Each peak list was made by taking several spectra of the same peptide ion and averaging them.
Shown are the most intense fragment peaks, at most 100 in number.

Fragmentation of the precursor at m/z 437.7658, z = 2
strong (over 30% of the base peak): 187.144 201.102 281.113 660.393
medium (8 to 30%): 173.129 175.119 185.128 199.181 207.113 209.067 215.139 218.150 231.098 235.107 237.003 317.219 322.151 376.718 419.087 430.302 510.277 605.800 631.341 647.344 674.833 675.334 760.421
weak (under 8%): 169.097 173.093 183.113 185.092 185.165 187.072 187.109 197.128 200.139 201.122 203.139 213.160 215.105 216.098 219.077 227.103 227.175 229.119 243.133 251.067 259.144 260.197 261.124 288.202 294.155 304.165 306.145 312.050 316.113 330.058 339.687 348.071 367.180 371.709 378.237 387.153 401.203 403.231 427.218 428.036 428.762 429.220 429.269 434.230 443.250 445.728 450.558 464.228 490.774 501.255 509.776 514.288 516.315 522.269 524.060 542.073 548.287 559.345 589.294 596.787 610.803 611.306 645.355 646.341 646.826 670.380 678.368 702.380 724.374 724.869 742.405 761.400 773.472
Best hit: TLTEIVAK
Chance of being right: 99%
Molecular formula: C39H71N9O13; Calculated mass: 873.5171 Da; Bonds covered: 6 of 7; Order taken from the database: A7-K8
Fragment matches:
m/z 187.14: a2
m/z 197.13: b2-H2O
m/z 200.14: y2-H2O
m/z 201.12: y2-NH3
m/z 215.14: b2
m/z 218.15: y2
m/z 317.22: y3
m/z 378.24: y7-H2O²⁺
m/z 427.22: b4-H2O
m/z 428.76: prec-H2O²⁺
m/z 429.27: prec-H2O²⁺ iso1
m/z 430.30: y4
m/z 443.25: internal TEIV
m/z 559.35: y5
m/z 660.39: y6
m/z 773.47: y7

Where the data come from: Sample species: Escherichia coli. Precursors were fragmented using HCD.